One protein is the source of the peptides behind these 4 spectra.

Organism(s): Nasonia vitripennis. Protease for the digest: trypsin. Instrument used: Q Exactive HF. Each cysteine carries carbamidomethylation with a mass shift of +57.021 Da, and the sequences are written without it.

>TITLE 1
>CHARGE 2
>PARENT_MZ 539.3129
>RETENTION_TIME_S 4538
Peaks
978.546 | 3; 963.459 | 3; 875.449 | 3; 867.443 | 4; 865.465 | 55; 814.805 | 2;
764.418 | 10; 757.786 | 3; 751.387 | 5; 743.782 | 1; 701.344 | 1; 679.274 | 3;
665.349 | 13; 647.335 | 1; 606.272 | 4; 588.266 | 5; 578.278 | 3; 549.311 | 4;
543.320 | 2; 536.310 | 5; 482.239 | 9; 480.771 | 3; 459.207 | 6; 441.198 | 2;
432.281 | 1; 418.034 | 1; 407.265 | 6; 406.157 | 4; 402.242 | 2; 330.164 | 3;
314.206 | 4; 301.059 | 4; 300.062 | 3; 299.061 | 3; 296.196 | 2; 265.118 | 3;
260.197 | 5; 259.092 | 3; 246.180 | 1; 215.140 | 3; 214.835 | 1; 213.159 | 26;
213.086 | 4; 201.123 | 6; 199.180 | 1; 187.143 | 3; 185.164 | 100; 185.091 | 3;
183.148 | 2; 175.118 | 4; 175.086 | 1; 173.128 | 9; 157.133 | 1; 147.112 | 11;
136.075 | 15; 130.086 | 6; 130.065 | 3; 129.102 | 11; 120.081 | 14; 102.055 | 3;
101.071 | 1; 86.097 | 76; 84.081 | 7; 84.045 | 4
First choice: VITVEEFLK
Assignment confidence: 99%
Ion assignments:
84.045 Imm-E-H2O
84.081 Imm-K-NH3
86.097 Imm-L/I
102.055 Imm-E
120.081 Imm-F
129.102 y1-H2O
130.086 y1-NH3
147.112 y1
173.128 internal TV-CO
185.164 a2
187.143 internal IT-CO
201.123 internal TV
213.159 b2
215.140 internal IT
259.092 internal EE
260.197 y2
296.196 b3-H2O
314.206 b3
330.164 internal TVE
406.157 internal EEF
407.265 y3
459.207 internal TVEE
480.771 y8-H2O++
536.310 y4
647.335 y5-H2O
665.349 y5
764.418 y6
865.465 y7
978.546 y8

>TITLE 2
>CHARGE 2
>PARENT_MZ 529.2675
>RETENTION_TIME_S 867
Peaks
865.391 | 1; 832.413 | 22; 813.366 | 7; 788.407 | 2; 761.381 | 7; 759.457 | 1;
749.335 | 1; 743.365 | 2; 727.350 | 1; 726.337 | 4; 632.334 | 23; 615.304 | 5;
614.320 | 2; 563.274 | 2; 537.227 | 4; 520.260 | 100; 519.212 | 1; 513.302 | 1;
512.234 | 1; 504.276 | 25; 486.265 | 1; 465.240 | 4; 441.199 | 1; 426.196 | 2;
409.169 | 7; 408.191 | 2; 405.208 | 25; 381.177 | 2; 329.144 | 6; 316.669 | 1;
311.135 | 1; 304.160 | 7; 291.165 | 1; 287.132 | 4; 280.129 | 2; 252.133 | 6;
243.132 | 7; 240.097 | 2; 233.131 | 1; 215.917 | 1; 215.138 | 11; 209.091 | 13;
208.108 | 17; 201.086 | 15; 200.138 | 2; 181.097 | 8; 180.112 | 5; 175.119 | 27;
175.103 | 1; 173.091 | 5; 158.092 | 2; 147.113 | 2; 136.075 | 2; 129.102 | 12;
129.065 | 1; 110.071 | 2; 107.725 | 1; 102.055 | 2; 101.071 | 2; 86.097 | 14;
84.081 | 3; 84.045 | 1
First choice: QPAEQVTER
Assignment confidence: 99%
Ion assignments:
84.045 Imm-E-H2O
101.071 a1
102.055 Imm-E
158.092 y1-NH3
173.091 internal AE-CO
175.119 y1
201.086 internal AE
208.108 b2-H2O
209.091 b2-NH3
280.129 b3-NH3
287.132 y2-NH3
304.160 y2
311.135 internal AEQ-H2O
316.669 y5++
329.144 internal AEQ
405.208 y3
408.191 b4-H2O
409.169 b4-NH3
426.196 b4
465.240 y8++
486.265 y4-H2O
504.276 y4
520.260 prec-H2O++
537.227 b5-NH3
614.320 y5-H2O
615.304 y5-NH3
632.334 y5
743.365 y6-H2O
761.381 y6
832.413 y7
Likely co-fragmented peptide: LESYGSQSGK (2+, m/z 528.25): y1 147.113, b2 243.132, y3 291.165, y6 563.274, y7 726.337, y8 813.366

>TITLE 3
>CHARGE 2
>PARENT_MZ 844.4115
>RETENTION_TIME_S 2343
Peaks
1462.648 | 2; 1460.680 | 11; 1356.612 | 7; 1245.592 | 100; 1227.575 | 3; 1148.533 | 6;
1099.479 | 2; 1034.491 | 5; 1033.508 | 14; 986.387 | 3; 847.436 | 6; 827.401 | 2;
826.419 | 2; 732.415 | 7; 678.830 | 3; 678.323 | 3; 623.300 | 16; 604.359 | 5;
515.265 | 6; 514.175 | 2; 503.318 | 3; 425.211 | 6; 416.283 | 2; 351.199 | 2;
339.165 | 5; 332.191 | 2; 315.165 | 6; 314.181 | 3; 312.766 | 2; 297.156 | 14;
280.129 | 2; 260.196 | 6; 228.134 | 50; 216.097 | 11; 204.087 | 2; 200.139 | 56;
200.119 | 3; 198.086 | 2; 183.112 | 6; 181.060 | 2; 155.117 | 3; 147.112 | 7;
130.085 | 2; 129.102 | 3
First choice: NLSQPDGEDQTSGVLK
Assignment confidence: 99%
Ion assignments:
129.102 y1-H2O
130.085 y1-NH3
147.112 y1
198.086 internal SQ-H2O
200.139 a2
216.097 internal SQ
228.134 b2
260.196 y2
297.156 b3-H2O
315.165 b3
416.283 y4
425.211 b4-H2O
503.318 y5
514.175 internal PDGED
604.359 y6
623.300 y12++
678.323 y13-H2O++
678.830 y13-H2O++ M+1
732.415 y7
847.436 y8
1033.508 y10
1148.533 y11
1227.575 y12-H2O
1245.592 y12
1356.612 y13-NH3
1460.680 y14

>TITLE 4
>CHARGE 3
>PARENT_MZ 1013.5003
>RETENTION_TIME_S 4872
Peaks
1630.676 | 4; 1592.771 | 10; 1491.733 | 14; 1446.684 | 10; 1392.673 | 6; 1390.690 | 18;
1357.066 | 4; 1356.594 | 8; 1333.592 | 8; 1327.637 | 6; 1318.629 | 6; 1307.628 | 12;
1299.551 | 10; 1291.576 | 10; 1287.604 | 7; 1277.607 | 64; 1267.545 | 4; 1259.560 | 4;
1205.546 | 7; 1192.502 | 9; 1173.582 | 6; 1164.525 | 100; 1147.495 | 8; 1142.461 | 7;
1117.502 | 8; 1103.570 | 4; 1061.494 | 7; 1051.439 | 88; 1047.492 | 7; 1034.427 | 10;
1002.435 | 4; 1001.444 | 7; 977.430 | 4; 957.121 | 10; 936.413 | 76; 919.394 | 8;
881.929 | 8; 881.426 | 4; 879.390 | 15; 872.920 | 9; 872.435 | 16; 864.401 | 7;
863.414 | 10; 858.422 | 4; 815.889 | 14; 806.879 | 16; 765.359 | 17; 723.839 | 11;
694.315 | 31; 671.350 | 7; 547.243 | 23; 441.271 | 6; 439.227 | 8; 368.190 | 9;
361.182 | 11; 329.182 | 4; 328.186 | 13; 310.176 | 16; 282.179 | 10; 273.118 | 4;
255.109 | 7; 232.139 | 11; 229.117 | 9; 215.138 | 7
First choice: GAGSIADAM[+15.9949]ADKTQLTTLILDGNAFGEEGR
Assignment confidence: 99%
Ion assignments:
215.138 internal LT
229.117 internal LD
232.139 y2
255.109 b4-H2O
273.118 b4
329.182 internal AGSI
361.182 y3
368.190 b5-H2O
439.227 b6-H2O
547.243 y5
694.315 y6
723.839 b15++
765.359 y7
815.889 b17-H2O++
872.435 b18-H2O++
872.920 b18-NH3++
879.390 y8
881.426 b18++
919.394 y9-NH3
936.413 y9
1051.439 y10
1147.495 y11-NH3
1164.525 y11
1205.546 b13
1277.607 y12
1318.629 y25-NH3++
1333.592 b14
1390.690 y13
1446.684 b15
1491.733 y14
1592.771 y15

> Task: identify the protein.
Ran-GTPase activating protein 1 C-terminal domain-containing protein (100122043, A0A7M7HD47).

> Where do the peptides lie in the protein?
GAGSIADAMADKTQLTTLILDGNAFGEEGR (315-344), VITVEEFLK (411-419), NLSQPDGEDQTSGVLK (443-458), QPAEQVTER (476-484).

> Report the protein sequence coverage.
Sequence coverage: 64/587 residues, 11%.